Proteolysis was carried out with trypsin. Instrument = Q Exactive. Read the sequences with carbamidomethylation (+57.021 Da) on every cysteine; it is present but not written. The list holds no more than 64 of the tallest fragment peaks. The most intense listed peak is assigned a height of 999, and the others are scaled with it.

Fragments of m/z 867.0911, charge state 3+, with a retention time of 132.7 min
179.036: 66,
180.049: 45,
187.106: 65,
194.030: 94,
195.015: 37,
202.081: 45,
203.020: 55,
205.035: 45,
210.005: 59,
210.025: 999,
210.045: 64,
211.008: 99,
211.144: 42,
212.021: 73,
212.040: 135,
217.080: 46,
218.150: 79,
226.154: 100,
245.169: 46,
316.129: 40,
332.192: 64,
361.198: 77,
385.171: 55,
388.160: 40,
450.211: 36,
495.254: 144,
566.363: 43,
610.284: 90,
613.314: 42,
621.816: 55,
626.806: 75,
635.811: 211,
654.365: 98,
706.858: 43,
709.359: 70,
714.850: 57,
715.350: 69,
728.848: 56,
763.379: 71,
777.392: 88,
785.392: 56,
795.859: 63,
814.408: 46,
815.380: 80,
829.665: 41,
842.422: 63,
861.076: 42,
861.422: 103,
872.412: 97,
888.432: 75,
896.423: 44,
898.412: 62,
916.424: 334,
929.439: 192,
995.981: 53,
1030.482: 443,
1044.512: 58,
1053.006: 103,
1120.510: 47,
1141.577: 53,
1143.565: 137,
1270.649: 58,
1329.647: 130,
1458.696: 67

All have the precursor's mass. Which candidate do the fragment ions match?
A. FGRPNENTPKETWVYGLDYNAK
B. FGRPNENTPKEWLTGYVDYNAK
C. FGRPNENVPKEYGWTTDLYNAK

B. For the b and y ions, the match counts are 13 for A, 20 for B and 7 for C.

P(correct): 99%
Assigned peaks:
218.150 → y2+
226.154 → internal PK
316.129 → internal EW
332.192 → y3+
361.198 → b3+
495.254 → y4+
610.284 → y5+
626.806 → b11-H2O++
635.811 → b11++
654.365 → internal PKEWL
709.359 → y6+
728.848 → b12++
785.392 → b13++
815.380 → b7+
842.422 → y14++
861.076 → precursor-H2O+++
861.422 → precursor-NH3+++
872.412 → y7+
888.432 → a8+
898.412 → b8-H2O+
916.424 → b8+
929.439 → y8+
1030.482 → y9+
1053.006 → b18++
1141.577 → b10+
1143.565 → y10+
1329.647 → y11+
1458.696 → y12+